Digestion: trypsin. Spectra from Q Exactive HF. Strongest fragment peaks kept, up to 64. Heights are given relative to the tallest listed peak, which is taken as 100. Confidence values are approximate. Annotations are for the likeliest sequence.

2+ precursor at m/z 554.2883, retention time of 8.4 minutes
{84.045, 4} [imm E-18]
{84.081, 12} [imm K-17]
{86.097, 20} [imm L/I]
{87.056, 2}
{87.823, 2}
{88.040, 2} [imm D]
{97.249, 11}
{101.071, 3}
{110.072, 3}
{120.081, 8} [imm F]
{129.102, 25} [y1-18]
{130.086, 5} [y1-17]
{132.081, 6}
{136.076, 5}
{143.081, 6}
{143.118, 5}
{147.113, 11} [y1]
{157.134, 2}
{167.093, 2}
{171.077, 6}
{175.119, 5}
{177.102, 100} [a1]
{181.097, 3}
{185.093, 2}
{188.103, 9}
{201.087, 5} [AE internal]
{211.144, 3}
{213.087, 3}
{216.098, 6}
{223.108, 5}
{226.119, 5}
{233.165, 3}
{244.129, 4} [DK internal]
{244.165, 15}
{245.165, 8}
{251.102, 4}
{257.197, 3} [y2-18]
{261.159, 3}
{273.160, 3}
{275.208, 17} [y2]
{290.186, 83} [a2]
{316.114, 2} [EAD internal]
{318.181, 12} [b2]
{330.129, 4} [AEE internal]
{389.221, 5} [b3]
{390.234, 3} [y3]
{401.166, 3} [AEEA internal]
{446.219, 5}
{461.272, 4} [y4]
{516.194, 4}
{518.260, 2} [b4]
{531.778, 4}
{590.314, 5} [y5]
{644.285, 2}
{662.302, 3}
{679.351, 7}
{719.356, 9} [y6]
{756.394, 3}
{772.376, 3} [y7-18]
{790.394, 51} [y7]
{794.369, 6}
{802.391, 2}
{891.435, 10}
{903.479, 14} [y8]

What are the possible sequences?
[Carbamidomethyl]-FLAEEADKK (85%)

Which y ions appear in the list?
y1, y2, y3, y4, y5, y6, y7 and y8.

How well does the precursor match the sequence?
The deviation from the calculated m/z of 554.2877 is +1.1 ppm.